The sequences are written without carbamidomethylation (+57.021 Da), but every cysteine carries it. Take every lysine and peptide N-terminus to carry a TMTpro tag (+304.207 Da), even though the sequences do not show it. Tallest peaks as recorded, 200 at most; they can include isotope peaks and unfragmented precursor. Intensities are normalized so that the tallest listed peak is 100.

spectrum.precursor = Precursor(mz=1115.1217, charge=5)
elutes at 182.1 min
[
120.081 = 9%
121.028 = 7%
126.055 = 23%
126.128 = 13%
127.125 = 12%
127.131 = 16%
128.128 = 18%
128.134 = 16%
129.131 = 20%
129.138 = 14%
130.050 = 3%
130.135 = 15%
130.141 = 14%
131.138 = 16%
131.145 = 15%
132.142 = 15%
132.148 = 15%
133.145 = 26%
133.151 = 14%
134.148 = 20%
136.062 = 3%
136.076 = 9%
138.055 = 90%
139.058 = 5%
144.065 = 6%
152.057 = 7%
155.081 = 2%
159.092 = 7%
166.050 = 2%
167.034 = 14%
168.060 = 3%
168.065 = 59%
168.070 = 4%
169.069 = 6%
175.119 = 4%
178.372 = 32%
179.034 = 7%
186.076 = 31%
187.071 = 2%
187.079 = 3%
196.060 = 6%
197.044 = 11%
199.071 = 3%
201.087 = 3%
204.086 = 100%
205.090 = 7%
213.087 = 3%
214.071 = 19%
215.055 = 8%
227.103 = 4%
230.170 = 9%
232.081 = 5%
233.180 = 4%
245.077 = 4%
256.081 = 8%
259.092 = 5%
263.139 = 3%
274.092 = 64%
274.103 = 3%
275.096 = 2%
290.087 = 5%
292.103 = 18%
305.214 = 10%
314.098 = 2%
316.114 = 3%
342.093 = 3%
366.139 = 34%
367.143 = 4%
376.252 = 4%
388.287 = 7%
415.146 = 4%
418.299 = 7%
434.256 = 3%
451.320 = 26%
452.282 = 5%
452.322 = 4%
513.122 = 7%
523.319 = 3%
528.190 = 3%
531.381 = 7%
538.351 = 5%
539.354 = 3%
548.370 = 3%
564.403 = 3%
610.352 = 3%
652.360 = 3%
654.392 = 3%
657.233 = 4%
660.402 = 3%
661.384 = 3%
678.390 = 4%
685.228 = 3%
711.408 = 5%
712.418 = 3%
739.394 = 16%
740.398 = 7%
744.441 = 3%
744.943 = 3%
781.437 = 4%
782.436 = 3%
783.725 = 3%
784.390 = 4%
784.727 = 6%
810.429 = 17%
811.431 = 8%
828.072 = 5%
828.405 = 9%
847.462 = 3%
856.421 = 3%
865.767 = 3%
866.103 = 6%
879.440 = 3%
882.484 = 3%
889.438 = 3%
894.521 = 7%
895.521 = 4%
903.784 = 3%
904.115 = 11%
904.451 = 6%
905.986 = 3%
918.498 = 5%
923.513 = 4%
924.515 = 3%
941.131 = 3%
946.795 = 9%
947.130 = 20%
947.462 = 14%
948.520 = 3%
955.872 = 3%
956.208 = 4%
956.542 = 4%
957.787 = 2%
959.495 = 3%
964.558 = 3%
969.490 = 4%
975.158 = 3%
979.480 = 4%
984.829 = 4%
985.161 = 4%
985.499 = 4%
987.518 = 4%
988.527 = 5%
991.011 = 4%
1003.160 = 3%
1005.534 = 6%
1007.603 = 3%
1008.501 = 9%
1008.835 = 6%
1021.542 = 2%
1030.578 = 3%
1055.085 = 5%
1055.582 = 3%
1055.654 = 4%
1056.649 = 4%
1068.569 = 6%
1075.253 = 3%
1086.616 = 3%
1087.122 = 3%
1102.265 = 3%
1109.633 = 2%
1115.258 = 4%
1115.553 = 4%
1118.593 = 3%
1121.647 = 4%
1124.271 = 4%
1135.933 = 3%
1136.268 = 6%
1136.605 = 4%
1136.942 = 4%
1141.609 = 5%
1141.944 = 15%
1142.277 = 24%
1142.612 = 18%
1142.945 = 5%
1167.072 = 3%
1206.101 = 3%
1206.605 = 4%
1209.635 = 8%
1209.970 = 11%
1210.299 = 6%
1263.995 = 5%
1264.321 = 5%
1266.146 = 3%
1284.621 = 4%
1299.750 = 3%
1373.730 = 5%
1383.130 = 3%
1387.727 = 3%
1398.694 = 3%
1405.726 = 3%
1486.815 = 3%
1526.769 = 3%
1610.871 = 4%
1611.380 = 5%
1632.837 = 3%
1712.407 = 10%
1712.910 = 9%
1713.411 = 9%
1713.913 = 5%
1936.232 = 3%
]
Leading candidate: AFENVTDLQWLILDHNLLENSK with an N-glycan of about 2351 Da, composition not settled
Confidence: highly likely
Labelled peaks:
ox HexNAc	204.09
ox HexNAc fragment	138.06
ox HexNAc-2H2O	168.07
ox HexHexNAc	366.14
ox HexNAc-H2O	186.08
y1	451.32
reporter	133.15
Y1+++ iso1	1142.28
reporter	134.15
reporter	129.13
reporter	128.13
Y1+++ iso2	1142.61
reporter	131.14
reporter	127.13
reporter	128.13
reporter	132.14
reporter	132.15
Y1+++	1141.94
reporter	131.15
reporter	130.14
reporter	133.15
reporter	130.14
reporter	129.14
reporter	126.13
reporter	127.13
Y2+++ iso1	1209.97
Y1++	1712.41
cleaved tag	305.21
Y1++ iso2	1713.41
Y1++ iso1	1712.91
Imm-F	120.08
Y2+++	1209.64
y5	894.52
Imm-W	159.09
ox HexNAc iso1	205.09
ox HexNAc fragment	144.07
ox HexNAc-2H2O iso1	169.07
Y2+++ iso2	1210.30
y2	538.35
Y1+++ iso3	1142.95
ox HexNAc fragment iso1	139.06
y9	1373.73
Y1++ iso3	1713.91
Y0++ iso1	1611.38
Y0++	1610.87
b1	376.25
y4	781.44
y1 iso1	452.32
y7	1121.65
y5 iso1	895.52
ox HexHexNAc iso1	367.14
y6	1007.60
ox HexNAc-H2O iso1	187.08
b2	523.32
y4 iso1	782.44
y2 iso1	539.35

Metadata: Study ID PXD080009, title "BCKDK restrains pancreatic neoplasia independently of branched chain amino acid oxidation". The origin of the sample is Mus musculus. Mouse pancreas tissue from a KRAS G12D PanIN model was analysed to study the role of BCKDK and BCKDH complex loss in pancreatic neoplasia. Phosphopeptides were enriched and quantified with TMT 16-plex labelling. The sample: material: pancreas tissue; extract: phosphopeptide enrichment (Fe-NTA). Peptides were generated by digestion with trypsin. MS2 spectra: HCD, acquired on Orbitrap Fusion Lumos.